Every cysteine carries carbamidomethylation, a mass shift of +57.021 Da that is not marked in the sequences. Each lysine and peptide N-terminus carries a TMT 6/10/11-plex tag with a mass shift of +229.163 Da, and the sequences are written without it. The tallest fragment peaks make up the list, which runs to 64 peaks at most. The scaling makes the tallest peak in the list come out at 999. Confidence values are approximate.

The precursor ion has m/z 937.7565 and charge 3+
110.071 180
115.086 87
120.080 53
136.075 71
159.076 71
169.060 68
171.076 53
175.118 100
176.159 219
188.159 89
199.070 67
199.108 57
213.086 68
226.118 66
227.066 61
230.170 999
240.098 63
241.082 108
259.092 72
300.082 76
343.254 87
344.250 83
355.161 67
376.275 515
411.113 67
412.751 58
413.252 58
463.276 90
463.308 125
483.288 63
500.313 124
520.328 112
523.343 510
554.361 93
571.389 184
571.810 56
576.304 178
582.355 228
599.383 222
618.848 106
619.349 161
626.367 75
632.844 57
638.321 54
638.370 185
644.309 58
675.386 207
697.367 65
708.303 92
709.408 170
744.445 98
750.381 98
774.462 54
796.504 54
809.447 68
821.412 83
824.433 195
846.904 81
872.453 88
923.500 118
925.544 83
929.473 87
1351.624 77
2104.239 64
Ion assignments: 376.275 [y_1], 523.343 [y_2], 638.370 [y_3], 709.408 [y_4], 824.433 [y_5], 923.500 [y_6], 500.313 [b_2], 599.383 [b_3], 412.751 [b_5^2], 1351.624 [y_10-98], 483.288 [b_2-17], 582.355 [b_3-17], 576.304 [b_8-98^2], 632.844 [b_9-98^2], 697.367 [b_10-98^2], 571.389 [a_3], 355.161 [internal PQE], 120.080 [Imm-F], 230.170 [whole tag], 413.252 [b_5^2+i]
Candidates:
#1 RNVPQEES(ph)LEDS(ph)DVDADFK | 0.99
PTMs: phosphorylation on S8 and phosphorylation on S12; Calculated monoisotopic mass: 2810.2455 Da; Precursor mass error: +0.8 ppm; Bond coverage: 9 of 18; From protein: Importin subunit alpha-4 (KPNA3, O00505); Location: 49-67; Protein's organism: Homo sapiens

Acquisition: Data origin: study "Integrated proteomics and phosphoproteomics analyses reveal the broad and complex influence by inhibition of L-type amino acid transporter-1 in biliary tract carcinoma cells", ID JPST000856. The sample is from Homo sapiens. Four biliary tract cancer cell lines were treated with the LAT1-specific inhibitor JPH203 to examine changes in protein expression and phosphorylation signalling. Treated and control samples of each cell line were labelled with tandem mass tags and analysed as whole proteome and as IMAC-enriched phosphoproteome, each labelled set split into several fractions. Sample conditions: strain: KKU-100; material: biliary tract cancer cells; extract: IMAC phosphopeptide enrichment. Cleavage enzyme: trypsin. MS used: Q Exactive.